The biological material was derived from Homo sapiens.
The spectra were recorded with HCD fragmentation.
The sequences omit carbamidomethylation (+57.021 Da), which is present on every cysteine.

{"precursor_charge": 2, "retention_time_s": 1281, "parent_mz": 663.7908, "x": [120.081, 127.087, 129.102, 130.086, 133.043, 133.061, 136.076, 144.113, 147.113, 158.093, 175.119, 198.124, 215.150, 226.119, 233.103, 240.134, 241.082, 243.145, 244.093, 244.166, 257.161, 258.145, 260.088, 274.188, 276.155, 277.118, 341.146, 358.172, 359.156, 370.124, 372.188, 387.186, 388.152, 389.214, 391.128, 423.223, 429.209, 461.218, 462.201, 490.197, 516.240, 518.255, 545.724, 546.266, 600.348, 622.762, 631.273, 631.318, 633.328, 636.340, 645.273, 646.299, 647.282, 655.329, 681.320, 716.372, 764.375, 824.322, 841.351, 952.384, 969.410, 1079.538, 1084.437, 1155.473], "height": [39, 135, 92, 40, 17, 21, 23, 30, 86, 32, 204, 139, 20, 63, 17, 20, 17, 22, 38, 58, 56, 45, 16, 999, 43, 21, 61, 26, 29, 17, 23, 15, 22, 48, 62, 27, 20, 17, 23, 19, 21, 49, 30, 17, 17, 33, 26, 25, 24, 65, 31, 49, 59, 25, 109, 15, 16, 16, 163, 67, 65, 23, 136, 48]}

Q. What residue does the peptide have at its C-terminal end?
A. Arginine (R).

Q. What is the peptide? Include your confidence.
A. (+43.01)-KADQCYEDVR
Match confidence: 99%

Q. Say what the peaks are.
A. 133.043 imm C(cam), 136.076 imm Y, 144.113 a1, 158.093 y1-NH3, 175.119 y1, 215.150 a2, 226.119 b2-NH3, 243.145 b2, 244.093 int. DQ, 257.161 y2-NH3, 274.188 y2, 341.146 b3-NH3, 358.172 b3, 372.188 y3-NH3, 389.214 y3, 518.255 y4, 681.320 y5, 824.322 y6-NH3, 841.351 y6, 952.384 y7-NH3, 969.410 y7, 1084.437 y8, 1155.473 y9

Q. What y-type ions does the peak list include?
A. y1, y2, y3, y4, y5, y6, y7, y8 and y9.

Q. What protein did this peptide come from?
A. Coronin-1A (CORO1A, P31146), residues 20 to 29.